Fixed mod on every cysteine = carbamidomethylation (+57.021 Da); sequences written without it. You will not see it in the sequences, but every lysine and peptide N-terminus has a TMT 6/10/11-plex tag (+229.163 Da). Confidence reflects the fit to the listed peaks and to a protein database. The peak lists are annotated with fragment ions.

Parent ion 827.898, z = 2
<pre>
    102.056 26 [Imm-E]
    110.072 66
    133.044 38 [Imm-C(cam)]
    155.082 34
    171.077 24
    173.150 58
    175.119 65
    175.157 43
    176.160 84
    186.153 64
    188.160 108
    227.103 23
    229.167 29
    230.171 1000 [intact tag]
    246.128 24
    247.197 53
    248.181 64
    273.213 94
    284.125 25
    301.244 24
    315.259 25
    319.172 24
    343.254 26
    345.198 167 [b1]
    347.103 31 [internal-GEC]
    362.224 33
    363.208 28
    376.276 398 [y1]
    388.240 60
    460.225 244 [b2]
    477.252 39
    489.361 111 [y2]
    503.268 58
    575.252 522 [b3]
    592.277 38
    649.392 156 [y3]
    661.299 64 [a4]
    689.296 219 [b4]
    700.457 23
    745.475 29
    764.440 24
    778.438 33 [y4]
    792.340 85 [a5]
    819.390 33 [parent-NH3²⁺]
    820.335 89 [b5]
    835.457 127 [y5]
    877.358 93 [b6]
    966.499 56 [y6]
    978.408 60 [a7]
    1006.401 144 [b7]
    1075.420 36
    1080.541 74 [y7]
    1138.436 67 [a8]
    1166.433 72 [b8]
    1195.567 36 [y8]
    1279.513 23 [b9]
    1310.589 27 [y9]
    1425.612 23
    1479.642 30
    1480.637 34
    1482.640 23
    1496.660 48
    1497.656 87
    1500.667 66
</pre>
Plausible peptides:
#1 DDDNMGECLK, 99%
Modifications: only the fixed ones | Elemental formula: C61[13C]8H113N15[15N]2O25S2 | Calculated monoisotopic mass: 1653.7744 Da | Bond coverage: 9 of 9 | Measured neutral mass: 1653.781 Da | Residues whose order the peaks leave open: none

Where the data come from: Derived from Mus musculus. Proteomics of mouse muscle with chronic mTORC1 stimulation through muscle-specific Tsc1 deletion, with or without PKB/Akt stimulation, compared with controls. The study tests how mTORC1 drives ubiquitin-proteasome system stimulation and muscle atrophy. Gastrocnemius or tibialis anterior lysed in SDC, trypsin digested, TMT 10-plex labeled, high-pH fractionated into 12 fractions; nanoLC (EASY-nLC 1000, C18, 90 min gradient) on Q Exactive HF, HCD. Experimental condition: material: skeletal muscle. Digestion of the proteins employed trypsin. Acquisition was done on Q Exactive HF.